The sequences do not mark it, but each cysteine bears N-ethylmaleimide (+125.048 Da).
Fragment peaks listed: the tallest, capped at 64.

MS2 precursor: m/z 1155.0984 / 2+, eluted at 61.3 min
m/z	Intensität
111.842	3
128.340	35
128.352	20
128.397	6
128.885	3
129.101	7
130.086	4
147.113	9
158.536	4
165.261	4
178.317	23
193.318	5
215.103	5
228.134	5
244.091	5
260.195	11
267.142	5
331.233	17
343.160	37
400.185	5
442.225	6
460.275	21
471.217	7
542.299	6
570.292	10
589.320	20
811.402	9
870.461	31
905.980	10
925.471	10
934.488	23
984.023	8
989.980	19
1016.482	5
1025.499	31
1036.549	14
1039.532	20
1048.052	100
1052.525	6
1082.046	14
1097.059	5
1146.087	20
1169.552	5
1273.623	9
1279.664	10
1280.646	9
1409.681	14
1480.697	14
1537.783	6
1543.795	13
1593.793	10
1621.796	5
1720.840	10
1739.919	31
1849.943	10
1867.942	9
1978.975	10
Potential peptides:
#1 VDQVGAPVGGRPTMQQVEEALK [0.99]
Modified residues: none
Calculated mass: 2308.1845 Da
Backbone bonds with an ion: 13 of 21
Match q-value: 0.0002
Measured neutral mass: 2308.182 Da
Marked peaks:
- 1048.052: y20++
- 343.160: b3+
- 1025.499: b20++
- 870.461: y16++
- 1739.919: y16+
- 934.488: y18++
- 460.275: y4+
- 1146.087: parent-H2O++
- 589.320: y5+
- 1039.532: y20-NH3++
- 989.980: b19++
- 331.233: y3+
- 1036.549: b11+
- 1082.046: b21++
- 1543.795: y14+
- 260.195: y2+
- 1849.943: b18+
- 925.471: b18++
- 905.980: y17++
- 570.292: b6+
- 1978.975: b19+
- 1273.623: y11+
- 147.113: y1+
- 1867.942: y18+
- 811.402: b16++
- 984.023: y19++
- 129.101: y1-H2O+
- 442.225: b4+
- 1097.059: y21-NH3++
- 1016.482: b20-H2O++
- 1621.796: b16+
- 244.091: DQ internal
- 215.103: b2+
- 228.134: QV internal
- 400.185: DQVG internal
- 130.086: y1-NH3+

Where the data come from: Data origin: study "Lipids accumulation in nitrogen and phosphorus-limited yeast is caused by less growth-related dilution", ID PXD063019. Species in the dataset: Yarrowia lipolytica and Rhodotorula toruloides. Digestion protease: trypsin. Fragmentation type: HCD.